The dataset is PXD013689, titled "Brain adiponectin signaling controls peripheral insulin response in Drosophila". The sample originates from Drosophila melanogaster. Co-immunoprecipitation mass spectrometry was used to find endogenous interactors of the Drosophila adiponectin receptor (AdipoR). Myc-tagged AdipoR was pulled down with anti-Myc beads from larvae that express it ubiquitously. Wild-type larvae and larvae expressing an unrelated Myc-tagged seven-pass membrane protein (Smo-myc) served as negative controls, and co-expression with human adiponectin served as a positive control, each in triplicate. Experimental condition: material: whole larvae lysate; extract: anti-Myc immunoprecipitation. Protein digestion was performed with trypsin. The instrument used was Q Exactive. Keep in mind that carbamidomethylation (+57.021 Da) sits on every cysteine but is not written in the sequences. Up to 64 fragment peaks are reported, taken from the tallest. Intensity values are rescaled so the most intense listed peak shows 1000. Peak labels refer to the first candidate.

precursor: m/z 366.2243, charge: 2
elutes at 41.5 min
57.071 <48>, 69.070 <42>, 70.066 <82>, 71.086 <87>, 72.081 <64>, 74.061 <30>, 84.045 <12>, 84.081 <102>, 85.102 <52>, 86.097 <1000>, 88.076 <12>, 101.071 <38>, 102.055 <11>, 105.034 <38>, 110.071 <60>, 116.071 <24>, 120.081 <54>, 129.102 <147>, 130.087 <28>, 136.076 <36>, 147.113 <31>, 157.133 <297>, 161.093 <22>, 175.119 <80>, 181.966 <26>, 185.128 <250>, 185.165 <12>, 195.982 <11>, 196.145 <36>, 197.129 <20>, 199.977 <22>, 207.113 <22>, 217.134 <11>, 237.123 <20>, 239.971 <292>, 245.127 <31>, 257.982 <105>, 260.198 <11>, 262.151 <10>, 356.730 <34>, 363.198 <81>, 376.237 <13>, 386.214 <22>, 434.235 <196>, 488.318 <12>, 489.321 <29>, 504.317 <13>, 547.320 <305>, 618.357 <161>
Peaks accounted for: y1+ +R 175.119, y2+ +S 262.151, y3+ +T 363.198, y4+ +A 434.235, y5+ +L 547.320, y6+ +A 618.357, b2+ +IA 185.128, y2-NH3+ 245.127, a2+ 157.133, immonium T 74.061, immonium L/I 86.097
Ranking:
1. IALATSR (firm, 99%)
Calculated monoisotopic mass: 730.4337 Da
Share of listed intensity explained: 59%
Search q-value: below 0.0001
Protein's organism: Drosophila melanogaster
Measured neutral mass: 730.434 Da
Order not fixed by the main ion series: none